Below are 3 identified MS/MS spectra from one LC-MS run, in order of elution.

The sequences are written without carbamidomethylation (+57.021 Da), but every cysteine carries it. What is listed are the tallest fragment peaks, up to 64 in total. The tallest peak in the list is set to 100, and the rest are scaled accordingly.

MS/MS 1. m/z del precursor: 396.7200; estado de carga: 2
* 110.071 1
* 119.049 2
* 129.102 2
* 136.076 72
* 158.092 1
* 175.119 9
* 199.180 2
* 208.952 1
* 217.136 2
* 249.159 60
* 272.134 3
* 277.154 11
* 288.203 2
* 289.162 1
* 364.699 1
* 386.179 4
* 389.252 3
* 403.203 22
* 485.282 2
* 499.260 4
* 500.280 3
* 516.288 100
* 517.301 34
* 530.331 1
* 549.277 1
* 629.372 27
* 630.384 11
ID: YLINNR
Confidence: 99%
Other candidates: none close
Precursor error: -4.5 ppm
Ions assigned:
y4: 516.288
immonium Y: 136.076
a2: 249.159
y5: 629.372
y3: 403.203
b2: 277.154
y1: 175.119
y3-17: 386.179
y4-17: 499.260
y2-17: 272.134
y2: 289.162
y1-17: 158.092

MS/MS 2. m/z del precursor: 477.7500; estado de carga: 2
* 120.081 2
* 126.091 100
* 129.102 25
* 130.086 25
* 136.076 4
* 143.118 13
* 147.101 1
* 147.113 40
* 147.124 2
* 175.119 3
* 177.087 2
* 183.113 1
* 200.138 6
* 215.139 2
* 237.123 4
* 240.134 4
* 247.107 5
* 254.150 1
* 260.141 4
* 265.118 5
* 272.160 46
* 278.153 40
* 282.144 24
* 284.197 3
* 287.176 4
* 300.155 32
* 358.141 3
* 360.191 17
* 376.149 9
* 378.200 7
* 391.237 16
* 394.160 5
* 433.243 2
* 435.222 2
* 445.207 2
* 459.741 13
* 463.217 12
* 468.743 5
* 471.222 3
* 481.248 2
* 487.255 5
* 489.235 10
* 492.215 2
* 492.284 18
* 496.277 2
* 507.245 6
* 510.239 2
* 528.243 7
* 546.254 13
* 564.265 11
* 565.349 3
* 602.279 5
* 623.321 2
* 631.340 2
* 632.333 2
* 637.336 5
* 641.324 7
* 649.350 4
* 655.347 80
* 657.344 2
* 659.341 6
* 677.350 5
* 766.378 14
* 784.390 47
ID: (ac)-KEYTLMK
Confidence: 99%
Other candidates: none close
Precursor error: -3.9 ppm
Ions assigned:
y5: 655.347
y6: 784.390
a2: 272.160
y2: 278.153
y1: 147.113
b2: 300.155
y1-17: 130.086
y1-18: 129.102
b2-18: 282.144
y4: 492.284
internal-YTL-18: 360.191
y3: 391.237
y6-18: 766.378
b4-18: 546.254
a1: 143.118
b3: 463.217
b4: 564.265
internal-EYT-18: 376.149
internal-YTL: 378.200
internal-EYTL: 507.245
b5-18: 659.341
precursor-18^2: 468.743
internal-YT-18: 247.107
internal-EYT: 394.160
y5-18: 637.336
b5: 677.350
internal-YT: 265.118
y2-18: 260.141
immonium Y: 136.076
a5: 649.350
internal-YT-28: 237.123
internal-TL: 215.139
b3-18: 445.207
a3: 435.222

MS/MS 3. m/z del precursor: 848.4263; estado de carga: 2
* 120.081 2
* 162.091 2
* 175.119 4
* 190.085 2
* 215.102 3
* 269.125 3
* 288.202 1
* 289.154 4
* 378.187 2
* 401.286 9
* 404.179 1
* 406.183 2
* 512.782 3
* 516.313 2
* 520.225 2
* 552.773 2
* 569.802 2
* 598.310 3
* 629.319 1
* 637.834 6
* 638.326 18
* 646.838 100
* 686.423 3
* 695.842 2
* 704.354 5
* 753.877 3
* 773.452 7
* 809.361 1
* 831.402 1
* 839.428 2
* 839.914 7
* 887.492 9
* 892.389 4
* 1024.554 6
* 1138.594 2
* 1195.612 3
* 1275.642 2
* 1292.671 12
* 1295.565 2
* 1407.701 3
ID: (ac)-FVDPGNHNSGIDLLR
Confidence: 99%
Other candidates: none close
Precursor error: +0.2 ppm
Ions assigned:
y12^2: 646.838
y12-17^2: 638.326
y12: 1292.671
y8: 887.492
y3: 401.286
precursor-17^2: 839.914
y7: 773.452
y9: 1024.554
y12-18^2: 637.834
y13^2: 704.354
b2: 289.154
y1: 175.119
internal-VD: 215.102
y11: 1195.612
y6: 686.423
y11^2: 598.310
y9^2: 512.782
internal-PGN: 269.125
y14^2: 753.877
y13: 1407.701
y4: 516.313
internal-PGNH: 406.183
a1: 162.091
b1: 190.085
b12: 1295.565
internal-PGNHN: 520.225
y10^2: 569.802
y12-17: 1275.642
y13-17^2: 695.842
precursor-18^2: 839.428
immonium F: 120.081
y10: 1138.594
b3: 404.179
b7: 809.361
y2: 288.202

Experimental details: Sample from Homo sapiens. Digestion protease: trypsin. Spectra were acquired by HCD fragmentation.